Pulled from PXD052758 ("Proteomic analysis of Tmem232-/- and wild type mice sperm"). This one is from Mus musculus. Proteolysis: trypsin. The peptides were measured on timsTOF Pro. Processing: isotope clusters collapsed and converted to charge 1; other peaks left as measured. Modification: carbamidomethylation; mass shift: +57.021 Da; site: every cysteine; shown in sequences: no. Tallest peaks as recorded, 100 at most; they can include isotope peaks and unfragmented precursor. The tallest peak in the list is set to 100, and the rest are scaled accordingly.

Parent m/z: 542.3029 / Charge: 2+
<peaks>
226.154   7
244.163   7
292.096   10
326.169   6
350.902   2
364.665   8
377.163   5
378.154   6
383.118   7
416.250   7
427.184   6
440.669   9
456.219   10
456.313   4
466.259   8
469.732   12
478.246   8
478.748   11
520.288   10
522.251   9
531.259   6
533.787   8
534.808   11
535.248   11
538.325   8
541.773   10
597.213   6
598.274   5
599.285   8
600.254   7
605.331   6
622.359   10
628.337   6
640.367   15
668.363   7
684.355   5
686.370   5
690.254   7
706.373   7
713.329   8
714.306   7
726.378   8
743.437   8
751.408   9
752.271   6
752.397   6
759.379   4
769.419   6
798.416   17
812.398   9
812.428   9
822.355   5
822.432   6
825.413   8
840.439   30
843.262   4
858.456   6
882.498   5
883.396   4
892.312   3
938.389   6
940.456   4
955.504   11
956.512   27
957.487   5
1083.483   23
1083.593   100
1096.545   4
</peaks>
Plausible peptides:
1. KPDVDITAPK (0.99)
Mods: none
Elemental formula: C48H82N12O16
Precursor error: -5.5 ppm
Protein: AHNAK nucleoprotein (Ahnak, E9Q616)
Protein positions: 3103-3112
Peak labels: 226.154 [b2] | 244.163 [y2] | 326.169 [b6-NH3 2+] | 416.250 [y4] | 533.787 [p-NH3 2+] | 640.367 [a6] | 668.363 [b6] | 743.437 [y7] | 751.408 [b7-H2O] | 752.397 [b7-NH3] | 769.419 [b7] | 822.432 [b8-H2O] | 840.439 [b8] | 858.456 [y8] | 955.504 [y9]